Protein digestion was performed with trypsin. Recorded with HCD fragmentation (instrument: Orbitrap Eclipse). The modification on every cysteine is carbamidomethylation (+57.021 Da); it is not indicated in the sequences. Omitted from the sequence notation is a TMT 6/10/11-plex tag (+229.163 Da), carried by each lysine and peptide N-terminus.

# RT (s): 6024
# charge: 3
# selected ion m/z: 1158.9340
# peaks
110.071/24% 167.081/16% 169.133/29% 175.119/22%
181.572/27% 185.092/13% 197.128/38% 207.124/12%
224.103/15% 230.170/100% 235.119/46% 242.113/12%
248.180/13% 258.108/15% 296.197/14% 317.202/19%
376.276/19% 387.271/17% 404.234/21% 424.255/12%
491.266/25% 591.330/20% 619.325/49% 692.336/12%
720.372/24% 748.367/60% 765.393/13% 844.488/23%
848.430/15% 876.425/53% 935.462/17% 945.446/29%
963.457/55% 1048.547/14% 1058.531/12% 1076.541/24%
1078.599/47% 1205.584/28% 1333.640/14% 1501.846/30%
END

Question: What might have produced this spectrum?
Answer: SSSQEQSLEQGPSLNTAPVVQPHSIQELVR
ID confidence: 0.99
Next best: none

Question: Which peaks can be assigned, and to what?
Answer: 110.071 is Imm-H, 167.081 is int. PS-H2O, 169.133 is int. PV-CO, 175.119 is y1, 185.092 is int. PS, 197.128 is int. PV, 207.124 is int. PH-CO, 224.103 is int. GPS-H2O, 230.170 is tag ion, 235.119 is int. PH, 242.113 is int. GPS, 258.108 is int. QE, 296.197 is int. PVV, 317.202 is b1, 387.271 is y3, 404.234 is b2, 424.255 is int. PVVQ, 491.266 is b3, 591.330 is a4, 619.325 is b4, 692.336 is int. PHSIQE, 720.372 is a5, 748.367 is b5, 844.488 is y7, 848.430 is a6, 876.425 is b6, 935.462 is a7, 945.446 is b7-H2O, 963.457 is b7, 1048.547 is a8, 1058.531 is b8-H2O, 1076.541 is b8, 1078.599 is y9, 1205.584 is b9, 1333.640 is b10, 1501.846 is y13

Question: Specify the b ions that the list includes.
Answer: b1, b2, b3, b4, b5, b6, b7, b8, b9 and b10.

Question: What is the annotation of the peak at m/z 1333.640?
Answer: The ion at m/z 1333.640 is b10, corresponding to the first 10 residues (SSSQEQSLEQ), charge 1+.